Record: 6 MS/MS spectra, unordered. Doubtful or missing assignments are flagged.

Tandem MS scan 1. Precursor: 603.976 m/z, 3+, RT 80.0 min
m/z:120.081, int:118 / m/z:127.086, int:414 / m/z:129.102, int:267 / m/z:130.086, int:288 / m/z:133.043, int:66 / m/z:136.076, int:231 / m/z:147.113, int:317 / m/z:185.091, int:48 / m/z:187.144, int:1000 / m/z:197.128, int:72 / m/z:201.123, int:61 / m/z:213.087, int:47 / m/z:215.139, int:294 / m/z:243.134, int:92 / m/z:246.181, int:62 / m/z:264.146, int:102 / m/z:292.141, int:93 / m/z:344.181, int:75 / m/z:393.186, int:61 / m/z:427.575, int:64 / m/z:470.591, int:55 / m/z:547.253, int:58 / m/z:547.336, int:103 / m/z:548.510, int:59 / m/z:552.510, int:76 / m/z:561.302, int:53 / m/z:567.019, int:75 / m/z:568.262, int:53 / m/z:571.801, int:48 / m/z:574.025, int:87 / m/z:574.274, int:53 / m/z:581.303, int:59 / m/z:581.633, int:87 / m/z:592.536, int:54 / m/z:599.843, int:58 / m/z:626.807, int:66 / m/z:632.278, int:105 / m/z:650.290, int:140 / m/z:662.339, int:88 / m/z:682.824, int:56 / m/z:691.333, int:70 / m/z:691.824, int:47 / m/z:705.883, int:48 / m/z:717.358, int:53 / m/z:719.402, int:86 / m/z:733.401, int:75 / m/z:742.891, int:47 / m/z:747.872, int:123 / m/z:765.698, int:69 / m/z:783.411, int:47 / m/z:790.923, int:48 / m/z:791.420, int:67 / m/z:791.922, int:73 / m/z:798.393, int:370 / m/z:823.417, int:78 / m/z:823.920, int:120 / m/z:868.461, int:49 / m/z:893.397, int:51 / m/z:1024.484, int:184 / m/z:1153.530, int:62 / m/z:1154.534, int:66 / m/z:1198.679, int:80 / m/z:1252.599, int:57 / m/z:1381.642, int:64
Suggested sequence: TITLEVEPSDTIENVK plus a sodium ion in place of a proton (+21.982 Da), site not determined
P(correct): 0.90
Ions assigned: a2 (187.144), y14++ (798.393), y1 (147.113), b2 (215.139), y1-NH3 (130.086), y1-H2O (129.102), y9 (1024.484), y13++ (747.872), int. LE (243.134), int. TLE (344.181), b2-H2O (197.128), y12++ (691.333), y11++ (626.807), y10 iso1 (1154.534), y12 (1381.642), y10 (1153.530), y2 (246.181), y11 (1252.599), y12-NH3++ (682.824), y10-H2O++ (568.262), int. PS (185.091)

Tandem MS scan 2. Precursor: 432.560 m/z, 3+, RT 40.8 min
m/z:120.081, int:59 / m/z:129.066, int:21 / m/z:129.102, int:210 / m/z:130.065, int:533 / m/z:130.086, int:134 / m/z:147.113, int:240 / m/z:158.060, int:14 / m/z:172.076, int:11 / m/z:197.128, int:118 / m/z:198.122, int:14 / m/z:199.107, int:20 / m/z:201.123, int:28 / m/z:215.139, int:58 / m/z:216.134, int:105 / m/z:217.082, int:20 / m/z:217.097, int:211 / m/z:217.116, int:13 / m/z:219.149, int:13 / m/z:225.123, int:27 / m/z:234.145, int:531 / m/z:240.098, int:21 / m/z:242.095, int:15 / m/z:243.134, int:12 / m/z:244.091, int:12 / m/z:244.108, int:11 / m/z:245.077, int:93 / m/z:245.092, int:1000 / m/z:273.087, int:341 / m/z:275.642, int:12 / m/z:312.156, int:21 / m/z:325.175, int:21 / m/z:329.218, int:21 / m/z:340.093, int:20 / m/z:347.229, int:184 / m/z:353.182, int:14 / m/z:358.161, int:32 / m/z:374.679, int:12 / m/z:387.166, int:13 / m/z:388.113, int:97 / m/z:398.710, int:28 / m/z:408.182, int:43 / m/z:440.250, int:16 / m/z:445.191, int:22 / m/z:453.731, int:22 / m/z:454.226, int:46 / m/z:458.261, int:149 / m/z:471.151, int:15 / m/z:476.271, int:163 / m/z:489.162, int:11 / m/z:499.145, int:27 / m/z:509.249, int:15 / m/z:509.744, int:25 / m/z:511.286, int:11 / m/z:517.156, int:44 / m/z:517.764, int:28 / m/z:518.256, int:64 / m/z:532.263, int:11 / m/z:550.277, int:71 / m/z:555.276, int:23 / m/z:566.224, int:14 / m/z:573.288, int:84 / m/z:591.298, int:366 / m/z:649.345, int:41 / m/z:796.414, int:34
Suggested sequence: ELQQFVSRC[+57.0215]K isolated at M+1
P(correct): 0.98
Chemical formula: C55H91N17O17S; Explained intensity: 20%; Protein: Conserved oligomeric Golgi complex subunit 5 (LOC113493798, A0A7E5VH32); Residues whose order the peaks leave open: E1-L2, S7-C9
Ions assigned: y1 (147.113), y1-H2O (129.102), y1-NH3 (130.086), y4 (550.277), y8-NH3++ (518.256), immonium F (120.081), a2 (215.139), y7-NH3++ (454.226), y5 (649.345), y6 (796.414), y8-H2O++ (517.764), y6++ (398.710), b2-H2O (225.123), y7-H2O++ (453.731), y5++ (325.175), b3-H2O (353.182), y4++ (275.642), b2 (243.134), y4-H2O (532.263)

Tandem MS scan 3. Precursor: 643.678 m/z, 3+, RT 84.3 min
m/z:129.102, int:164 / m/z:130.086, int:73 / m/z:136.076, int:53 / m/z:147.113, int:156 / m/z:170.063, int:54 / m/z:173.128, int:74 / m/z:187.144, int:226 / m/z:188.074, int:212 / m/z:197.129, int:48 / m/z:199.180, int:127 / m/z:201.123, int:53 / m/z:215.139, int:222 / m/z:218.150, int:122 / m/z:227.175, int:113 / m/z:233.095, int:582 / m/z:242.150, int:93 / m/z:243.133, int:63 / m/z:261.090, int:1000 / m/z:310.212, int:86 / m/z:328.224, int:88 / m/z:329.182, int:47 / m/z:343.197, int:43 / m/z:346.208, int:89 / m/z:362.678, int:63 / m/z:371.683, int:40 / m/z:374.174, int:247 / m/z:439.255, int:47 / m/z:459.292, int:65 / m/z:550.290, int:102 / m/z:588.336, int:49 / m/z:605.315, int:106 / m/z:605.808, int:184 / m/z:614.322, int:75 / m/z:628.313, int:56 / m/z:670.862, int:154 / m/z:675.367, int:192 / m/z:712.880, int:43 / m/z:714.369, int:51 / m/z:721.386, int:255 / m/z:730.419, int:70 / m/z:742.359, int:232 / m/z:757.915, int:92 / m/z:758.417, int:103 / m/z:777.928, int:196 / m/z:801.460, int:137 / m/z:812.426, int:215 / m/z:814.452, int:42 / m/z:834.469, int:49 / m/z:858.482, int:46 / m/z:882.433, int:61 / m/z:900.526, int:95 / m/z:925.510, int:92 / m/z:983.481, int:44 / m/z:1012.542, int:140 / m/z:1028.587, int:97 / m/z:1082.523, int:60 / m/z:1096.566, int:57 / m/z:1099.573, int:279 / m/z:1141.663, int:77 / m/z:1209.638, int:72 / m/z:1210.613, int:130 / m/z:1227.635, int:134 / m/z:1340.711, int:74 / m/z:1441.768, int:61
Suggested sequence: MEILTLQSSLHSEIQAK isolated at M+1
P(correct): 0.99
Chemical formula: C83H142N22O28S; Explained intensity: 75%; Protein: non-specific serine/threonine protein kinase (LOC113507599, A0A7E5WZD4); Residues whose order the peaks leave open: M1-E2
Ions assigned: b2 (261.090), a2 (233.095), y10 (1099.573), y13++ (721.386), b3 (374.174), int. LT-CO (187.144), int. LT (215.139), y7 (812.426), y14++ (777.928), y6 (675.367), y11-NH3++ (605.808), y1-H2O (129.102), y1 (147.113), y12++ (670.862), y9 (1012.542), y11 (1227.635), y11-NH3 (1210.613), int. IL-CO (199.180), y2 (218.150), int. IL (227.175), y11-H2O++ (605.315), y10++ (550.290), int. LQ (242.150), y8 (925.510), y3 (346.208), int. ILT (328.224), int. ILT-H2O (310.212), y11++ (614.322), y1-NH3 (130.086), y4 (459.292), int. EI (243.133), y13 (1441.768), y2-NH3 (201.123), y5 (588.336), y15++ (834.469), int. LT-H2O (197.129), y3-NH3 (329.182), int. TLQ (343.197)

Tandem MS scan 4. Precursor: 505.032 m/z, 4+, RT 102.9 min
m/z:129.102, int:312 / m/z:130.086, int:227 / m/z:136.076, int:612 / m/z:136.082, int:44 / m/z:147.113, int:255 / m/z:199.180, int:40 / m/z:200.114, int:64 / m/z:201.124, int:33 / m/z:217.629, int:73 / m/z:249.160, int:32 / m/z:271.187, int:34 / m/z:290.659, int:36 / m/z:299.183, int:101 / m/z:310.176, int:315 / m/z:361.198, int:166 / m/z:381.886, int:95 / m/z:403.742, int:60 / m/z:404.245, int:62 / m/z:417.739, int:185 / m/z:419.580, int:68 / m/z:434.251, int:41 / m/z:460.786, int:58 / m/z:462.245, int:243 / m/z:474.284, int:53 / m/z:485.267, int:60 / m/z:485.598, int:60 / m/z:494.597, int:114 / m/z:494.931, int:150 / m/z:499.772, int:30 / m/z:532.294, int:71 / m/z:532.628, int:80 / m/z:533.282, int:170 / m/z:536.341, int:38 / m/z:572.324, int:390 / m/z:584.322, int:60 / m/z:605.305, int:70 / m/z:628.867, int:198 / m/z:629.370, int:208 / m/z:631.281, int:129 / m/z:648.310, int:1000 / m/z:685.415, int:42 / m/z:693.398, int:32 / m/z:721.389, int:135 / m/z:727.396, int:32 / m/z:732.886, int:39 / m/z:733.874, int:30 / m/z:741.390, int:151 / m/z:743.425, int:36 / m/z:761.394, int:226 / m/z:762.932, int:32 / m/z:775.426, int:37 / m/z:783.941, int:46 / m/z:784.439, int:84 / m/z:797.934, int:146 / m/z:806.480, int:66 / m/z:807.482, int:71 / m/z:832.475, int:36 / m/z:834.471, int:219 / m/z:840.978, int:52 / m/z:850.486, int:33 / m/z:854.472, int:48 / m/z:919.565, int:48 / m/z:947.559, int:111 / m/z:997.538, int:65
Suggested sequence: [+43.0058]-RVYADILHRWQLIYK
P(correct): 0.80
Ions assigned: b5 (648.310), immonium Y (136.076), y8++ (572.324), y2 (310.176), y1-H2O (129.102), y1 (147.113), b3 (462.245), y1-NH3 (130.086), b6 (761.394), y9++ iso1 (629.370), y9++ (628.867), b4 (533.282), b11++ (741.390), b11+++ iso1 (494.931), b12++ (797.934), b5-NH3 (631.281), b11+++ (494.597), b2 (299.183), y8+++ (381.886), b12+++ iso1 (532.628), b12+++ (532.294), y9+++ (419.580), b1 (200.114), b9++ (584.322), b13++ (854.472), y10++ (685.415), a3 (434.251), y4 (536.341), a2 (271.187), y6 (850.486)

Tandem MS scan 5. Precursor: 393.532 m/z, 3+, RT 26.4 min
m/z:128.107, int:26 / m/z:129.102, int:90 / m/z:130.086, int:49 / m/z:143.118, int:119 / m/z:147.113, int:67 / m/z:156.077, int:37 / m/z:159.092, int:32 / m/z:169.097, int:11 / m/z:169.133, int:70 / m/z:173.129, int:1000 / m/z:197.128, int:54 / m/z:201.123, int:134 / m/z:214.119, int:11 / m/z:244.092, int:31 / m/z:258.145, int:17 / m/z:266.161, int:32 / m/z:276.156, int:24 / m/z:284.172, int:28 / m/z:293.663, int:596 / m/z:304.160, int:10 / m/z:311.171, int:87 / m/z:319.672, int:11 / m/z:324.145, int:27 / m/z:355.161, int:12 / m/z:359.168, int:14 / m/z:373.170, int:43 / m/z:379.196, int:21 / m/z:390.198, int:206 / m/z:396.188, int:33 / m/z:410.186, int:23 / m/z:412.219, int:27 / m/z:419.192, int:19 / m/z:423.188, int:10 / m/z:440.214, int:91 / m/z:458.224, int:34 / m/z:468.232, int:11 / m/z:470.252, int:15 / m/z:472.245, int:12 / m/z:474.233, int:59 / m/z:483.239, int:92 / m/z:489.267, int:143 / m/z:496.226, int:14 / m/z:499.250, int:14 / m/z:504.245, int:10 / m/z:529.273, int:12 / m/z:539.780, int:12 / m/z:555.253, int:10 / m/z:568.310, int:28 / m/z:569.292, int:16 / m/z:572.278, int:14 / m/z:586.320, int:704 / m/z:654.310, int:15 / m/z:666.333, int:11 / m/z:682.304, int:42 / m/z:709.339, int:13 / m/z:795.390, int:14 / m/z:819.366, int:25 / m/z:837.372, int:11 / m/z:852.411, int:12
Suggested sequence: [+43.0058]-GISRDHWHK
P(correct): 0.40
Ions assigned: y7++ (483.239), y1-H2O (129.102), y1 (147.113), y7-H2O++ (474.233), y1-NH3 (130.086), immonium W (159.092), y2-H2O (266.161), y2 (284.172), y3 (470.252), b5 (572.278), b6 (709.339), y8++ (539.780), b2 (214.119), b5-NH3 (555.253), y4++ (304.160)

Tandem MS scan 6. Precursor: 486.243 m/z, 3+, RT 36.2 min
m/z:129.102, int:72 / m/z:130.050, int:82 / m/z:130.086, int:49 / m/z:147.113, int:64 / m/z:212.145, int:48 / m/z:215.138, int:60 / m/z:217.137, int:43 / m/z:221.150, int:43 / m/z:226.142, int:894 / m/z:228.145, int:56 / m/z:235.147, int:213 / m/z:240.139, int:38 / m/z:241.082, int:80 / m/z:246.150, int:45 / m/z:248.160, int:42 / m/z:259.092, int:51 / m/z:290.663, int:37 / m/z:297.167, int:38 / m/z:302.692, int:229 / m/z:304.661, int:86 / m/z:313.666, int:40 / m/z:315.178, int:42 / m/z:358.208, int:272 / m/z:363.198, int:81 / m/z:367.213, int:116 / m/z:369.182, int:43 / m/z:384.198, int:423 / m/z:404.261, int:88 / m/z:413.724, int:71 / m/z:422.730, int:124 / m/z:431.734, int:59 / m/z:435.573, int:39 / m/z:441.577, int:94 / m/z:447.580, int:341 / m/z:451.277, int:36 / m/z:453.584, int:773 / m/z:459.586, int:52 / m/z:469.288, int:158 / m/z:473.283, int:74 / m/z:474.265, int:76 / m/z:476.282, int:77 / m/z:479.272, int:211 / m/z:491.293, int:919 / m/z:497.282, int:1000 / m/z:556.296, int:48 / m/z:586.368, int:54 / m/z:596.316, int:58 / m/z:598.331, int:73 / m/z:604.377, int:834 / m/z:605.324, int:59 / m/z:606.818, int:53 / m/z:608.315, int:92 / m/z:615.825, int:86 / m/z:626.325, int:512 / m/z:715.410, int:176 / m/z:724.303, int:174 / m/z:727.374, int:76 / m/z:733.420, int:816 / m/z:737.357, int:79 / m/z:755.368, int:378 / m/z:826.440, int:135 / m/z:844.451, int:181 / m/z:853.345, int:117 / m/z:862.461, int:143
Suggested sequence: RASS[+79.9663]LEELSRTK
P(correct): 0.90
Alternatives: RAS[+79.9663]SLEELSRTK (prob. 0.05)
The doubt is over which residue is modified.
Chemical formula: C56H102N19O24P; Explained intensity: 73%; Residues whose order the peaks leave open: R1-A2, S4-L5
Ions assigned, assuming the first: b5-H3PO4 (497.282), y4 (491.293), y5 (604.377), y6 (733.420), prec-H3PO4+++ (453.584), b6-H3PO4 (626.325), b4-H3PO4 (384.198), b7-H3PO4 (755.368), y6-H2O++ (358.208), y5++ (302.692), y8-H2O++ (479.272), y7-H2O (844.451), y6-H2O (715.410), b6 (724.303), y7 (862.461), y7-H2O++ (422.730), b7 (853.345), y6++ (367.213), y3 (404.261), int. EE-H2O (241.082), y4-NH3 (474.265), y4-H2O (473.283), y1-H2O (129.102), y1 (147.113), y7++ (431.734), b2 (228.145), y5-H2O (586.368), b11-H3PO4++ (606.818), int. EE (259.092), y1-NH3 (130.086), b10-H3PO4++ (556.296), y4++ (246.150), b3 (315.178), y2 (248.160), b6-H3PO4++ (313.666), b3-H2O (297.167)

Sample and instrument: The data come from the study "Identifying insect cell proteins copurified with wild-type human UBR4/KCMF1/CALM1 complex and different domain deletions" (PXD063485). The sample was sourced from Trichoplusia ni. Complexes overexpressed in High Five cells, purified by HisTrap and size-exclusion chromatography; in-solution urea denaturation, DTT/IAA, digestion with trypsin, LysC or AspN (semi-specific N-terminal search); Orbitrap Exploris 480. Sample details: strain: High Five cells; material: purified recombinant human UBR4/KCMF1/CALM1 complex with copurified insect proteins; extract: HisTrap affinity and size-exclusion purification. Digestion: trypsin. Data were collected with HCD fragmentation on Orbitrap Exploris 480.